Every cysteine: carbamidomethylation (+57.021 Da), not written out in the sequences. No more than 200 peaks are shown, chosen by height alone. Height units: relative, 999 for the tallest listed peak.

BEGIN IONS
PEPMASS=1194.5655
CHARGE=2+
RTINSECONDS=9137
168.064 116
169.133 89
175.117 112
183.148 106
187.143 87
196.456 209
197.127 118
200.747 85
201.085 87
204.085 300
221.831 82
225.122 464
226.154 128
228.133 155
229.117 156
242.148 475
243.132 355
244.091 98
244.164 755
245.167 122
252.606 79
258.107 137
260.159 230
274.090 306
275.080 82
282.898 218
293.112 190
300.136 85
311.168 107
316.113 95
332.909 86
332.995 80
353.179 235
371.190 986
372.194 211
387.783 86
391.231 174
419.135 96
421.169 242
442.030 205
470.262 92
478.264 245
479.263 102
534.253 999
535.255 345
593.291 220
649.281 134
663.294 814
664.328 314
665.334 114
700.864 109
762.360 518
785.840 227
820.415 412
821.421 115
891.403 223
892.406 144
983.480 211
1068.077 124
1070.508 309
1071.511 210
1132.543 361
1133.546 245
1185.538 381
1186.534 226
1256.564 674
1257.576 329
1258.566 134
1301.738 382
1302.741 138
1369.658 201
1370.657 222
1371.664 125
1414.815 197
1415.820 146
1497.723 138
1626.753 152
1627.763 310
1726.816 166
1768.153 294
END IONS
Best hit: [+42.0106]-SIQYEVEQLADSYGVADSFPK (confident)
Chemical formula: C107H158N24O38; Error: -0.2 ppm; Species: Sparus aurata
Peak labels:
225.122	b2-H2O
226.154	y2-H2O
228.133	internal GVA
229.117	internal EV
242.148	internal IQ
243.132	b2
244.164	y2
245.167	y2 isotope
258.107	internal EQ
293.112	internal YE
353.179	b3-H2O
371.190	b3
372.194	b3 isotope
391.231	y3
421.169	internal QYE
470.262	internal VEQL
478.264	y4
479.263	y4 isotope
534.253	b4
535.255	b4 isotope
593.291	y5
663.294	b5
664.328	y6
665.334	y6 isotope
762.360	b6
820.415	y8
821.421	y8 isotope
891.403	b7
892.406	b7 isotope
983.480	y9
1070.508	y10
1071.511	y10 isotope
1132.543	b9
1133.546	b9 isotope
1185.538	y11
1186.534	y11 isotope
1256.564	y12
1257.576	y12 isotope
1369.658	y13
1370.657	y13 isotope
1371.664	y13 2nd isotope
1497.723	y14
1626.753	y15

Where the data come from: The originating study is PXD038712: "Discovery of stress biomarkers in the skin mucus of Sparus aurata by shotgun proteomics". The sample originates from Sparus aurata. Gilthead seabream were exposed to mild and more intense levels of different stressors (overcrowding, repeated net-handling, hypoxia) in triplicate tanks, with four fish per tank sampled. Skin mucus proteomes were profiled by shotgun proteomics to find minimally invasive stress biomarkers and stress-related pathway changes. Sample details: material: skin mucus; treatment: hypoxia. Cleavage enzyme: trypsin. The instrument in this experiment was Q Exactive.